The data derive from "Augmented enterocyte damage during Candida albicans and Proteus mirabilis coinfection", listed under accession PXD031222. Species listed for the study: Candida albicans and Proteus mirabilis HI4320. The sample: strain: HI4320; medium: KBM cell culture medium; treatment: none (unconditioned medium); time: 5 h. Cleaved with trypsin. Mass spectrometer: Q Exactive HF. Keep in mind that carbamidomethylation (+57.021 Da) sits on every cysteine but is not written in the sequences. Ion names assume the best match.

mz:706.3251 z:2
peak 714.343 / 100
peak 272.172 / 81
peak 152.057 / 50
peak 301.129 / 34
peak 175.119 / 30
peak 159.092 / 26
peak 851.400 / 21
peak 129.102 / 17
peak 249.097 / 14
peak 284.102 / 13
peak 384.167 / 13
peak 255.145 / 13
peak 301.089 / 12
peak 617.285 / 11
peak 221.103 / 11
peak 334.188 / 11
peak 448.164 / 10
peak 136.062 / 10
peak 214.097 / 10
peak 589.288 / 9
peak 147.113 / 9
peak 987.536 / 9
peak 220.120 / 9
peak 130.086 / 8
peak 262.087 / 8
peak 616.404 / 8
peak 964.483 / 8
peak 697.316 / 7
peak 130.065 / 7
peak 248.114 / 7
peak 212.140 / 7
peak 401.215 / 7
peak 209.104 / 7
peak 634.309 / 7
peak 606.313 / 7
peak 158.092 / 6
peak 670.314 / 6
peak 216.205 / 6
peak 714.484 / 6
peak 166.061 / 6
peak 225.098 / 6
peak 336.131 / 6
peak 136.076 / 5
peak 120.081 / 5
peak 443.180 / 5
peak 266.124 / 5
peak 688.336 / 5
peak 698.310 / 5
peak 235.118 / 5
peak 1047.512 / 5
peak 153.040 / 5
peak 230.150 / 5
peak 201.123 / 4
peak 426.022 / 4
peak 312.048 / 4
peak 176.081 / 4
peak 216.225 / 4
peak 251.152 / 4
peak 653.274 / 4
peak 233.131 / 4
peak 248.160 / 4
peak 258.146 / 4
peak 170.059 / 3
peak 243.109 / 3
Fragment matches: 158.092 [y1-NH3], 159.092 [Imm-W], 175.119 [y1], 235.118 [int(HP)], 251.152 [int(LH)], 255.145 [y2-NH3], 262.087 [int(NM(+15.99))], 272.172 [y2], 284.102 [b2-NH3], 301.129 [b2], 384.167 [b3-CH4SO], 401.215 [y3], 443.180 [int(PSEE)], 448.164 [b3], 617.285 [y5], 634.309 [b5-CH4SO], 670.314 [a5], 697.316 [precursor-H2O 2+], 698.310 [b5], 714.343 [y6], 851.400 [y7], 964.483 [y8]
Sequences that fit:
  WNM(+15.99)LHPSEEPR	firm
Formula: C61H90N18O19S; Theoretical neutral mass: 1410.6350 Da; Intensity explained: 56%; Source protein: Pyruvate dehydrogenase E1 component (aceE, B4F0Y8); Protein positions: 776-786; Precursor neutral mass: 1410.636 Da; Order not shown by the fragments: W1-N2, S7-E8